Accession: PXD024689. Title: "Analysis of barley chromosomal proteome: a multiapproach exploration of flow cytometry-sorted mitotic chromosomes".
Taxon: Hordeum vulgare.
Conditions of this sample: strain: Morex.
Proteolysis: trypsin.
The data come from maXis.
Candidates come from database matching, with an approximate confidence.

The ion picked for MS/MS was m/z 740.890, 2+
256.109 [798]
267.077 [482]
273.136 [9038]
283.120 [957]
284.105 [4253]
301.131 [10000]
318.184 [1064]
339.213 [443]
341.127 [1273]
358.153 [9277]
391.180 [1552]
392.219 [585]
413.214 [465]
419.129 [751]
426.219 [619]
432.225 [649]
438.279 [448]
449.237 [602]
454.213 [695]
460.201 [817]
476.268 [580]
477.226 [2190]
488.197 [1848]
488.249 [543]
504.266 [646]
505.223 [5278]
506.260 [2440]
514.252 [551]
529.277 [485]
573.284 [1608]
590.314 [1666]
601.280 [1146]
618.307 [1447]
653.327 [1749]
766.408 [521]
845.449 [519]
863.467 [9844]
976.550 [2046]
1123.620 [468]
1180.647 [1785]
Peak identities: y4 (392.219), y5 (449.237), y6 (506.260), y7 (653.327), y8 (766.408), y9 (863.467), y10 (976.550), y11 (1123.620), y12 (1180.647), b2 (301.131), b3 (358.153), b4 (505.223), b5 (618.307), y6-H2O (488.249), y9-H2O (845.449), b2-H2O (283.120), b2-NH3 (284.105), b3-NH3 (341.127), b4-NH3 (488.197), b5-NH3 (601.280), a2 (273.136), a4 (477.226), a5 (590.314), internal GFL (318.184), internal WGF (391.180), internal WGFL (504.266), internal PLFGGG (529.277)
Peptide matches:
1) NWGFLPLFGGGSTK: confident, 99%
Theoretical neutral mass: 1479.7510 Da; Explained intensity: 89%; Order not shown by the fragments: N1-W2, G11-K14